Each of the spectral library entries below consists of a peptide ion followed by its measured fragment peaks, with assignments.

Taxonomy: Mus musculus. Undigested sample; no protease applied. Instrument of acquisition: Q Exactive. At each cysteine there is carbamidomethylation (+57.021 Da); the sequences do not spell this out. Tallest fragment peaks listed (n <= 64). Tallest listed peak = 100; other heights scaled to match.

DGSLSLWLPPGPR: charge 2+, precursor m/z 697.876
101.0713(10),
107.5327(5),
110.0714(60),
120.0809(17),
129.1022(100),
130.0500(42),
133.0428(8),
133.0853(22),
142.5505(5),
143.1179(7),
145.0596(6) a2,
147.0761(32),
159.0909(7) imm(W),
169.0608(5),
169.1338(6),
173.1284(8),
177.1107(6),
177.4495(5),
178.0525(12),
186.0877(9),
186.1238(9),
187.1443(5),
197.1280(8),
201.0860(7),
201.1230(12),
218.1134(13),
235.1201(5),
239.0943(18),
239.1605(10),
240.1335(6),
242.0767(9) b3-H2O,
254.1472(6),
260.0876(9) b3,
277.1964(5),
295.1029(7),
299.0611(7),
321.6155(5),
328.4461(6),
369.1245(5),
369.1710(8),
373.1666(5) b4,
406.1552(6),
424.1817(11),
523.2980(82) y5,
525.9237(7),
528.2783(7),
636.3772(28) y6,
637.6736(8),
822.4560(53) y7,
848.3915(11),
927.8620(10),
935.5385(13) y8,
1022.5645(26) y9,
1065.4895(9),
1116.5437(9),
1323.4027(10)
Confidence: 99%